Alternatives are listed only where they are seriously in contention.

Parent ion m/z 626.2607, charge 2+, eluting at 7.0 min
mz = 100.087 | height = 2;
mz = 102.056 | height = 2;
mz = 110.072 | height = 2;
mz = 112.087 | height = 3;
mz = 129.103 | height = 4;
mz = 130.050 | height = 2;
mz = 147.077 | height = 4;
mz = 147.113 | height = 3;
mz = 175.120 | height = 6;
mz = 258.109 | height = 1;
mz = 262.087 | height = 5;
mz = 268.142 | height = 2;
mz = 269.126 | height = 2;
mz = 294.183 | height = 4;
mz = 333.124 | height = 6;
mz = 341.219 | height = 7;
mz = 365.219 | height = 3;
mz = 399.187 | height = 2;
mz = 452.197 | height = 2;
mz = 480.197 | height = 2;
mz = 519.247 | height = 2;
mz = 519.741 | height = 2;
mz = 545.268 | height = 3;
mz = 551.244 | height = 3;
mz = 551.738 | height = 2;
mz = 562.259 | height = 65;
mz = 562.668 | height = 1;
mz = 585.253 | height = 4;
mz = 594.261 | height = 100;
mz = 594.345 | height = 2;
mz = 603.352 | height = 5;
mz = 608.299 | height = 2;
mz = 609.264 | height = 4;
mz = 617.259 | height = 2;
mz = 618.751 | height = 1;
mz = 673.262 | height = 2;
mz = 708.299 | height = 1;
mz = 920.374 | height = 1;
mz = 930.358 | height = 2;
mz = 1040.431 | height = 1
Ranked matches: {"[-17.0265]-QREM[+15.9949]EEQM[+15.9949]R": "90%"}
Modified residues: cyclisation to pyroglutamate on the N-terminus, oxidation on M4 and oxidation on M8
Precursor mass error: +3.9 ppm
Explained intensity: 46%
From protein: Splicing factor, proline- and glutamine-rich (SFPQ, P23246)
Taxon: Homo sapiens
Order not fixed by the main ion series: Q1-R2, E3-M4, E6-Q7
Peak labels: 102.056 imm E | 112.087 imm R-NH3 | 175.120 y1 | 268.142 b2 | 594.261 p-CH4SO^2 | 609.264 b5-CH4SO | 617.259 p-H2O^2 | 673.262 b5 | 708.299 y5 | 920.374 y7-CH4SO | 930.358 b7

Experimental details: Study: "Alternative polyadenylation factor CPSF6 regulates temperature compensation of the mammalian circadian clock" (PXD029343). This sample is of Homo sapiens origin. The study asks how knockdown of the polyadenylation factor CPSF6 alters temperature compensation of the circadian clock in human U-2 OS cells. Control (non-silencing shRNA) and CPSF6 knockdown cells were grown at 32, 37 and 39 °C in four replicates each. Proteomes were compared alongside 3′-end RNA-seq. Recorded for this sample: strain: U-2 OS; material: cells. The digestion used trypsin. Setup: Q Exactive HF, HCD.